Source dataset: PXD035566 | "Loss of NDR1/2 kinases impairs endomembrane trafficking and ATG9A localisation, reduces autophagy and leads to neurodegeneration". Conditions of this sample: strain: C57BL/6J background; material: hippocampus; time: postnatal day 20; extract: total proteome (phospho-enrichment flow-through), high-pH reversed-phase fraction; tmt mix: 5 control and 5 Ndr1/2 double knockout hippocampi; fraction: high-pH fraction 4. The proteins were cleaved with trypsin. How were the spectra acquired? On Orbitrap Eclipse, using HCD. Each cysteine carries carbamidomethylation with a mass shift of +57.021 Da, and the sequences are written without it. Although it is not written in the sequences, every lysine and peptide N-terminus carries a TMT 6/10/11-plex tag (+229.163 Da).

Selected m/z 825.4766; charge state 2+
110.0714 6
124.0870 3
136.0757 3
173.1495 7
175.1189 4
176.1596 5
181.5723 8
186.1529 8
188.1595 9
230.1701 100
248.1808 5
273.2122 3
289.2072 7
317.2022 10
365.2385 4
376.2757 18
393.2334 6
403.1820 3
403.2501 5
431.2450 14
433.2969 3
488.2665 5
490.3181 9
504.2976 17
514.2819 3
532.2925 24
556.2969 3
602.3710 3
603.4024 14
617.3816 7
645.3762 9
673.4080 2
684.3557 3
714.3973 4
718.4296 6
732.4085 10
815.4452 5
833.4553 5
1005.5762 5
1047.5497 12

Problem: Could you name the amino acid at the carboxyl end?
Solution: That is lysine (K).

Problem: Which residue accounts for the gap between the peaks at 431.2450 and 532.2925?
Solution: Gap of 101.0475 observed, consistent with residue mass 101.0477 for threonine (T).

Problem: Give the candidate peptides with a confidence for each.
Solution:
1. SNTISTVDLNK, 99%

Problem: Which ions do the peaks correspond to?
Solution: {"230.1701": "intact tag", "289.2072": "a1", "317.2022": "b1", "376.2757": "y1", "403.1820": "internal-STVD", "403.2501": "a2", "431.2450": "b2", "490.3181": "y2", "504.2976": "a3", "514.2819": "b3-H2O", "532.2925": "b3", "603.4024": "y3", "617.3816": "a4", "645.3762": "b4", "714.3973": "b5-H2O", "718.4296": "y4", "732.4085": "b5", "815.4452": "b6-H2O", "833.4553": "b6", "1005.5762": "y7", "1047.5497": "b8"}

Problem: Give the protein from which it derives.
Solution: GRB2-associated-binding protein 1 (Gab1, Q9QYY0), residues 386 to 396.